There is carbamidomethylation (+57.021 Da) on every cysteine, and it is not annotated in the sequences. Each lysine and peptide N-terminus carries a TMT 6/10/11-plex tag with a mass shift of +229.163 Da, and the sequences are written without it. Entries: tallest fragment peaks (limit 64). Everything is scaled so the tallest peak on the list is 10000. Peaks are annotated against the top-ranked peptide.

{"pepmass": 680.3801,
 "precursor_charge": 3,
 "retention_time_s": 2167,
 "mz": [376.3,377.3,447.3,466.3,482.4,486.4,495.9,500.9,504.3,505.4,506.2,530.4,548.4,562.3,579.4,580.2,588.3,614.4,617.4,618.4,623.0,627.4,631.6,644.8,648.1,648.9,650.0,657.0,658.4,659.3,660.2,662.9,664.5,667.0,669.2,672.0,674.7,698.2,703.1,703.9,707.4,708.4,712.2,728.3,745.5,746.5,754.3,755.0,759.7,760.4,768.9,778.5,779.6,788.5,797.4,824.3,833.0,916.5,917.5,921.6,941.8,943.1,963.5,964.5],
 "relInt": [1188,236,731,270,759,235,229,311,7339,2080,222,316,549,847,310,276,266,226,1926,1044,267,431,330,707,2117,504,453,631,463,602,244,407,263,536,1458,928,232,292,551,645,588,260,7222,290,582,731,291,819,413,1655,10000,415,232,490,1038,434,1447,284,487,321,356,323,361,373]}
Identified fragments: 376.3 = y1 | 447.3 = y2 | 504.3 = y3 | 617.4 = y4 | 745.5 = y5 | 916.5 = y7 | 466.3 = b2 | 579.4 = b3 | 707.4 = b4 | 778.5 = b5 | 963.5 = b7 | 562.3 = b8^2 | 648.1 = b10^2 | 712.2 = b11^2 | 768.9 = b12^2 | 797.4 = b13^2 | 760.4 = b5-18 or b12-17^2 | 377.3 = y1 13C | 505.4 = y3 13C | 708.4 = b4 13C | 779.6 = b5 13C
Sequences that fit:
- VHIQAGQCGNQIGAK 50%
- VHLQAGQCGNQIGAK 50%
These differ only by I and L, which have the same mass.
Observed mass: 2038.118 Da

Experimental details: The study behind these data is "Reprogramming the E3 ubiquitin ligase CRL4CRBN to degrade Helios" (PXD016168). Organism of origin: Homo sapiens. Experimental condition: run type: fraction series; strain: Jurkat; material: cells; health: T-cell acute lymphoblastic leukemia cell line; time: 4 hours; tmt channels: vehicle (DMSO) x3, ALV1 1 µM, ALV2 1 µM; fraction: 4. The peptides come from proteins digested with trypsin. How were the spectra acquired? On Orbitrap Fusion Lumos, using CID. Fragment m/z values are accurate only to about 0.5.